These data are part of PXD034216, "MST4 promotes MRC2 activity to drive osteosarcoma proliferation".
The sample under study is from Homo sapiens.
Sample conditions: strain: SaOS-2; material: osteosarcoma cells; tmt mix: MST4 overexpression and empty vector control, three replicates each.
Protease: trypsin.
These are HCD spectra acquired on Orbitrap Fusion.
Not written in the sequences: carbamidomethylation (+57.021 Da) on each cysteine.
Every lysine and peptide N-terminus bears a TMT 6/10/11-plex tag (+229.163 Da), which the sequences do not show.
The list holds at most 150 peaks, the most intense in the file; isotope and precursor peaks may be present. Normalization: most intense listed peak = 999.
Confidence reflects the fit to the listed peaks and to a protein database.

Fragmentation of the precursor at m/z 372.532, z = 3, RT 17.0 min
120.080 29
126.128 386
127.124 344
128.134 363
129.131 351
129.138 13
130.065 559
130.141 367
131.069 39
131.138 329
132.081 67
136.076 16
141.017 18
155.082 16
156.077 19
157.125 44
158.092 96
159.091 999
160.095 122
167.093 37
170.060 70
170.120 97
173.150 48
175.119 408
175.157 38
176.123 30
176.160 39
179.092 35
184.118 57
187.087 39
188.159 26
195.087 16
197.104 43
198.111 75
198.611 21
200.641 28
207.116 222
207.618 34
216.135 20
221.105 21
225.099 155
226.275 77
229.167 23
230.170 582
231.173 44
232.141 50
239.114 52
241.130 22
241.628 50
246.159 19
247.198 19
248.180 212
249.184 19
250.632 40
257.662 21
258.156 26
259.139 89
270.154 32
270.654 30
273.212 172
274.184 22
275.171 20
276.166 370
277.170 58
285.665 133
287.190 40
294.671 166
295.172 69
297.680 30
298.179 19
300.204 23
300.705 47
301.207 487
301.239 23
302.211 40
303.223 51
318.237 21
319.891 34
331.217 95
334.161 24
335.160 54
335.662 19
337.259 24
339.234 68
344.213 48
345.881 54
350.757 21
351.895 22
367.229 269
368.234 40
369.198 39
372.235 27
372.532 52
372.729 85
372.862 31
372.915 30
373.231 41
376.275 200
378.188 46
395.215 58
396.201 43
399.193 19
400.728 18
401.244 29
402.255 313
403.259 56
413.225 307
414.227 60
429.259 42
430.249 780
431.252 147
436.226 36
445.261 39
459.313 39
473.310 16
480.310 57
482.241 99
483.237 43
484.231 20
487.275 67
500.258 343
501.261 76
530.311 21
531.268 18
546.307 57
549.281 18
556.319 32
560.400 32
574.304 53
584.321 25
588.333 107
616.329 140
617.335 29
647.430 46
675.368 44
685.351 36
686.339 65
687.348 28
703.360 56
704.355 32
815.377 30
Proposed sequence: AEWSHTR
ID confidence: firm, 99%
PTMs: only the fixed ones
Monoisotopic mass: 1114.5722 Da
Bonds covered: 6 of 6
Protein: Conserved oligomeric Golgi complex subunit 5 (COG5, Q9UP83)
Position in protein: 798-804
Organism: Homo sapiens
Observed mass: 1114.574 Da
Labelled peaks: 126.128 reporter ion; 127.124 reporter ion; 128.134 reporter ion; 129.131 reporter ion; 129.138 reporter ion; 130.141 reporter ion; 131.138 reporter ion; 158.092 y1-NH3; 159.091 imm. W; 160.095 imm. W isotope; 175.119 y1; 176.123 y1 isotope; 197.104 int(SH-CO); 198.111 y3-H2O++; 198.611 y3-H2O++ isotope; 207.116 y3++; 207.618 y3++ isotope; 221.105 int(HT-H2O); 225.099 int(SH); 230.170 whole tag; 231.173 whole tag isotope; 239.114 int(HT); 241.628 y4-H2O++; 250.632 y4++; 258.156 y2-H2O; 259.139 y2-NH3; 273.212 a1; 276.166 y2; 277.170 y2 isotope; 301.207 b1; 302.211 b1 isotope; 335.160 y5-NH3++; 335.662 y5-NH3++ isotope; 372.532 precursor+++; 395.215 y3-H2O; 396.201 y3-NH3; 402.255 a2; 403.259 a2 isotope; 413.225 y3; 414.227 y3 isotope; 430.249 b2; 431.252 b2 isotope; 482.241 y4-H2O; 500.258 y4; 501.261 y4 isotope; 588.333 a3; 616.329 b3; 617.335 b3 isotope; 675.368 a4; 685.351 b4-H2O; 686.339 y5; 687.348 y5 isotope; 703.360 b4; 815.377 y6